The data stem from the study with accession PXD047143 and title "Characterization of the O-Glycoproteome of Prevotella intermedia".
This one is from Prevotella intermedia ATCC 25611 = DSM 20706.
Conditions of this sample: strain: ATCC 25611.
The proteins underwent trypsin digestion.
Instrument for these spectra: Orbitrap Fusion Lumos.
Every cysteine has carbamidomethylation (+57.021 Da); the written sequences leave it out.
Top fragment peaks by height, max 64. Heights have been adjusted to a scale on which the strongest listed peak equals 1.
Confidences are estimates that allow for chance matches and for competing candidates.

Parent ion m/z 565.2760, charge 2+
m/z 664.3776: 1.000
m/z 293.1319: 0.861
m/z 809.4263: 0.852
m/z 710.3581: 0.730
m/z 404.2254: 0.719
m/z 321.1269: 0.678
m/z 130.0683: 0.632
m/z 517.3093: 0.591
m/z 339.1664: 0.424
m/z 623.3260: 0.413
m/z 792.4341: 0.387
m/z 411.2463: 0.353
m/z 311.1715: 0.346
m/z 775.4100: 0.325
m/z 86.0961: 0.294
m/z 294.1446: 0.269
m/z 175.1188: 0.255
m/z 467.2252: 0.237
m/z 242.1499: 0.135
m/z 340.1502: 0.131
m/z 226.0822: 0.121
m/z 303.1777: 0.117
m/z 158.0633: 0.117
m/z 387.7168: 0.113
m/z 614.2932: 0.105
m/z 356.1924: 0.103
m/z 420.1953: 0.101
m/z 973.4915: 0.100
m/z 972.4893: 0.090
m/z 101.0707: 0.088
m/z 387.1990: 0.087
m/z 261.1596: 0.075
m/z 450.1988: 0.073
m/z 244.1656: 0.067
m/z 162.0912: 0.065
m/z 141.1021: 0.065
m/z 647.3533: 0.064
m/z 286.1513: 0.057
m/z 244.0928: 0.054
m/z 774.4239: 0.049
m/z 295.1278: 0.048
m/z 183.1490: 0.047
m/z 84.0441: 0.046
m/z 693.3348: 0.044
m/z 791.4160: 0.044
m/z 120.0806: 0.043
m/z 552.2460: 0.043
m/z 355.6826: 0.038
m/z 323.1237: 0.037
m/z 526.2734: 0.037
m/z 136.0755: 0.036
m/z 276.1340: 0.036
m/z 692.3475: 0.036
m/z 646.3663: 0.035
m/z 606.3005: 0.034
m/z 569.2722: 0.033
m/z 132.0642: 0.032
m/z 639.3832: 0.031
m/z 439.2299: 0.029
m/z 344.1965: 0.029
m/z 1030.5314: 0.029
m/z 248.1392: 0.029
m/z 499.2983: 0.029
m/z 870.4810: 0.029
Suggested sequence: [+26.0157]-MYVSPDHVR, likely, 75%
Observed mass: 1128.537 Da
Fragment ions:
m/z 664.3776: 1.000 ?
m/z 293.1319: 0.861 a2
m/z 809.4263: 0.852 y7
m/z 710.3581: 0.730 y6
m/z 404.2254: 0.719 ?
m/z 321.1269: 0.678 b2
m/z 130.0683: 0.632 a1
m/z 517.3093: 0.591 ?
m/z 339.1664: 0.424 ?
m/z 623.3260: 0.413 y5
m/z 792.4341: 0.387 ?
m/z 411.2463: 0.353 y3
m/z 311.1715: 0.346 ?
m/z 775.4100: 0.325 ?
m/z 86.0961: 0.294 ?
m/z 294.1446: 0.269 ?
m/z 175.1188: 0.255 y1
m/z 467.2252: 0.237 ?
m/z 242.1499: 0.135 ?
m/z 340.1502: 0.131 ?
m/z 226.0822: 0.121 ?
m/z 303.1777: 0.117 ?
m/z 158.0633: 0.117 b1
m/z 387.7168: 0.113 ?
m/z 614.2932: 0.105 ?
m/z 356.1924: 0.103 ?
m/z 420.1953: 0.101 b3
m/z 973.4915: 0.100 y8 isotope
m/z 972.4893: 0.090 y8
m/z 101.0707: 0.088 ?
m/z 387.1990: 0.087 ?
m/z 261.1596: 0.075 ?
m/z 450.1988: 0.073 ?
m/z 244.1656: 0.067 ?
m/z 162.0912: 0.065 ?
m/z 141.1021: 0.065 ?
m/z 647.3533: 0.064 ?
m/z 286.1513: 0.057 ?
m/z 244.0928: 0.054 ?
m/z 774.4239: 0.049 ?
m/z 295.1278: 0.048 ?
m/z 183.1490: 0.047 ?
m/z 84.0441: 0.046 ?
m/z 693.3348: 0.044 y6-NH3
m/z 791.4160: 0.044 y7-H2O
m/z 120.0806: 0.043 ?
m/z 552.2460: 0.043 ?
m/z 355.6826: 0.038 y6++
m/z 323.1237: 0.037 ?
m/z 526.2734: 0.037 y4
m/z 136.0755: 0.036 imm. Y
m/z 276.1340: 0.036 ?
m/z 692.3475: 0.036 y6-H2O
m/z 646.3663: 0.035 ?
m/z 606.3005: 0.034 y5-NH3
m/z 569.2722: 0.033 ?
m/z 132.0642: 0.032 ?
m/z 639.3832: 0.031 ?
m/z 439.2299: 0.029 ?
m/z 344.1965: 0.029 ?
m/z 1030.5314: 0.029 ?
m/z 248.1392: 0.029 ?
m/z 499.2983: 0.029 ?
m/z 870.4810: 0.029 ?